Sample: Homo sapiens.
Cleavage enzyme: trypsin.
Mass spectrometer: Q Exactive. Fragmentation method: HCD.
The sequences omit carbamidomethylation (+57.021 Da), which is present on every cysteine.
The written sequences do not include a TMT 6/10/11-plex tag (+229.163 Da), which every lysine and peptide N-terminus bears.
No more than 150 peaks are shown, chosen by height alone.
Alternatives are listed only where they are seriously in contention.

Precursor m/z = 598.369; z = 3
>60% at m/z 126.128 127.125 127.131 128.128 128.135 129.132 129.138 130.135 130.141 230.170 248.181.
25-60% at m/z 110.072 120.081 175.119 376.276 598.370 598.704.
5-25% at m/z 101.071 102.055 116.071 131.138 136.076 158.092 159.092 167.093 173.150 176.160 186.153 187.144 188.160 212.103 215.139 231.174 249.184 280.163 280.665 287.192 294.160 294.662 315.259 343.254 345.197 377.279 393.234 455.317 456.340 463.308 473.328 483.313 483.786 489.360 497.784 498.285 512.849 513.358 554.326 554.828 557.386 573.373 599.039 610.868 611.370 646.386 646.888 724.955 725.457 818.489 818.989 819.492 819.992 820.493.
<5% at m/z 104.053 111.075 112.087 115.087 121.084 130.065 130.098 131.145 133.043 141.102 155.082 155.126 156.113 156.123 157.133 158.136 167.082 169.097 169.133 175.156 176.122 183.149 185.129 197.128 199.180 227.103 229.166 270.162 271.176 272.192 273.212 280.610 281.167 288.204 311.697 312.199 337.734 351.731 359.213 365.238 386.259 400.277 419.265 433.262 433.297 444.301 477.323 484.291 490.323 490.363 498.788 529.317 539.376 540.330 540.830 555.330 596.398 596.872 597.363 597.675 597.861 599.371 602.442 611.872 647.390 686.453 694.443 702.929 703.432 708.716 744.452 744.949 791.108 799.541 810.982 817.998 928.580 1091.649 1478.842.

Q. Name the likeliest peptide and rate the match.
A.
1. DKYELLALTIR: high

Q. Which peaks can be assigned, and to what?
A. [(175.119, "y1"), (288.204, "y2"), (573.373, "y5"), (287.192, "y5++"), (686.453, "y6"), (799.541, "y7"), (400.277, "y7++"), (928.580, "y8"), (1091.649, "y9"), (724.955, "y10++"), (345.197, "b1"), (351.731, "b2++"), (433.262, "b3++"), (497.784, "b4++"), (554.326, "b5++"), (610.868, "b6++"), (646.386, "b7++"), (702.929, "b8++"), (158.092, "y1-NH3"), (271.176, "y2-NH3"), (744.452, "b9-H2O++"), (598.370, "precursor+++"), (102.055, "immonium E"), (112.087, "immonium R-NH3"), (136.076, "immonium Y"), (230.170, "intact tag"), (126.128, "reporter ion"), (127.125, "reporter ion"), (127.131, "reporter ion"), (128.128, "reporter ion"), (128.135, "reporter ion"), (129.132, "reporter ion"), (129.138, "reporter ion"), (130.135, "reporter ion"), (130.141, "reporter ion"), (131.138, "reporter ion"), (131.145, "reporter ion"), (176.122, "y1 isotope"), (231.174, "intact tag isotope"), (498.285, "b4++ isotope"), (498.788, "b4++ 2nd isotope"), (554.828, "b5++ isotope"), (555.330, "b5++ 2nd isotope"), (598.704, "precursor+++ isotope"), (599.039, "precursor+++ 2nd isotope"), (599.371, "precursor+++ 3rd isotope"), (611.370, "b6++ isotope"), (611.872, "b6++ 2nd isotope"), (646.888, "b7++ isotope"), (647.390, "b7++ 2nd isotope"), (703.432, "b8++ isotope"), (725.457, "y10++ isotope"), (744.949, "b9-H2O++ isotope")]

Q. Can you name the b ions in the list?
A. b1, b2, b3, b4, b5, b6, b7 and b8.

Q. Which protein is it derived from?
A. Fin bud initiation factor homolog (FIBIN, Q8TAL6), residues 185 to 195.

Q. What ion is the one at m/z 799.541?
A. Ion y7 is the peak at m/z 799.541: the last 7 residues (LLALTIR), charge 1+.

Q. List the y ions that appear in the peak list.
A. y1, y2, y5, y6, y7, y8, y9 and y10.